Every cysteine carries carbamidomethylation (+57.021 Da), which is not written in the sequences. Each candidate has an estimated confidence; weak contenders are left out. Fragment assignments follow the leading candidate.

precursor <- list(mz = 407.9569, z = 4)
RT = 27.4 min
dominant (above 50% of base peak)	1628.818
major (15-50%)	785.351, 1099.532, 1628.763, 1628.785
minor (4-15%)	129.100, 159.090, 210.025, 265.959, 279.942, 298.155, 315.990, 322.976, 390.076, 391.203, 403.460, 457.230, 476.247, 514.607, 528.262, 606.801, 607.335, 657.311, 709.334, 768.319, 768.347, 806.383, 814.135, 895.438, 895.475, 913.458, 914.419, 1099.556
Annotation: y4 528.262, y6 +QE 785.351, y7 +K 913.458, y7++ 457.230, y8 +W 1099.532, y9++ +I 606.801, y11+++ +TL 476.247, y6-NH3 768.319, y7-H2O 895.438, precursor-H2O++++ 403.460, precursor 1628.818, immonium W 159.090
Leading candidate: SDTLIWKQEHESR - 99%
Theoretical neutral mass: 1627.7954 Da | Precursor error: +1.9 ppm | Matched intensity: 47% | Bonds covered: 6 of 12 | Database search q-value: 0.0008

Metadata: Protein cleavage by trypsin.